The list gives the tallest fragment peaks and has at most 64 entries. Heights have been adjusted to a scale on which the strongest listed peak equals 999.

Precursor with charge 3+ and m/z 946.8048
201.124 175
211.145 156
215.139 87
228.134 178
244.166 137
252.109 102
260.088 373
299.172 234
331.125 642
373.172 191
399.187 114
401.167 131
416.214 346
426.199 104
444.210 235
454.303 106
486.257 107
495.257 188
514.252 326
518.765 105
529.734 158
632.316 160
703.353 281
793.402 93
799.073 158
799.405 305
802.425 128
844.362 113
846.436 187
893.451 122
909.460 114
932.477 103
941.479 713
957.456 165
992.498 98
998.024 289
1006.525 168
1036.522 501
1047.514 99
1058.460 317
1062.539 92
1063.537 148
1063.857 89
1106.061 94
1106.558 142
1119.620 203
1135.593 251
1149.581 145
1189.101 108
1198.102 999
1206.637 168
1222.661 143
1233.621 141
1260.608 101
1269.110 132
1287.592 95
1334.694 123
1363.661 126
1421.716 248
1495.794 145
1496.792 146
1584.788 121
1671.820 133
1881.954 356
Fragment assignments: 201.124 -> b2, 211.145 -> internal LP, 260.088 -> internal SGD, 299.172 -> internal QAV, 331.125 -> internal SGDA, 373.172 -> b4, 401.167 -> internal PSSE, 416.214 -> a5, 426.199 -> b5-H2O, 444.210 -> b5, 495.257 -> y4, 514.252 -> internal PSSEL, 518.765 -> y9++, 632.316 -> y5, 703.353 -> y6, 802.425 -> y7, 844.362 -> b9, 941.479 -> y17++, 957.456 -> b10, 998.024 -> y18++, 1036.522 -> y9, 1062.539 -> y19++, 1106.061 -> y20++, 1106.558 -> y20++ isotope, 1135.593 -> y10, 1149.581 -> y21++, 1189.101 -> y22-H2O++, 1198.102 -> y22++, 1206.637 -> y11, 1233.621 -> y23++, 1334.694 -> y12, 1421.716 -> y13, 1584.788 -> y14, 1671.820 -> y15, 1881.954 -> y17
Proposed peptide: ISGDAPSSELPLSYSQAVSFVAHSNFK, high
Chemical formula: C127H192N32O42; Theoretical neutral mass: 2837.3872 Da; Precursor error: +1.9 ppm; Explained intensity: 68%; Bonds covered: 19 of 26; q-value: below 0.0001; Protein match: GH12955p (Wdr81, Q9VKD0); Protein positions: 90-116; Precursor neutral mass: 2837.393 Da; Stretches of unproven order: I1-S2, G3-D4, P11-L12, S19-F20, S24-K27

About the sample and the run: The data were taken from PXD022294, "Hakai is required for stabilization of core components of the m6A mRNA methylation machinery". Organism: Drosophila melanogaster. Conditions of this sample: strain: S2R+; material: cells; genotype: control knockdown (lacZ dsRNA). Proteolytic enzyme: trypsin. Instrument used: Q Exactive Plus. Fragmentation used: HCD.